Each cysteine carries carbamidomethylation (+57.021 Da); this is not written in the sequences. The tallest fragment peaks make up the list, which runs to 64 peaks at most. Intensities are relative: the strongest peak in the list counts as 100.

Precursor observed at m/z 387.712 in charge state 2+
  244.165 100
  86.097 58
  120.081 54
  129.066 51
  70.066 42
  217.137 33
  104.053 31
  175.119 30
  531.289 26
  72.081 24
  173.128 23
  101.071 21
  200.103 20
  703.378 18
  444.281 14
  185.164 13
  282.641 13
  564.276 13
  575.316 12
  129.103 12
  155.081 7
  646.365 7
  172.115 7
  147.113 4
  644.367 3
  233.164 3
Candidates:
1. AGAMSIPK, probability 0.99
PTMs: none | Explained intensity: 61% | Cleavages seen: 6 of 7 | Taxon: Pseudomonas putida | Residues the ladder does not order: S5-I6
Fragment annotation: 147.113 y1, 244.165 y2, 444.281 y4, 575.316 y5, 646.365 y6, 703.378 y7, 129.066 b2, 200.103 b3, 129.103 y1-H2O, 101.071 a2, 70.066 imm P, 86.097 imm L/I, 104.053 imm M

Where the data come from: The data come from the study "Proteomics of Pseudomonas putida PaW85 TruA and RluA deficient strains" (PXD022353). The sample originates from Pseudomonas putida KT2440. Conditions of this sample: strain: PaW85 (KT2440 isogenic); material: whole cells; genotype: truA deletion; medium: M9 glucose + casamino acids; time: mid-log phase. Cleaved with trypsin. Which instrument? LTQ Orbitrap XL.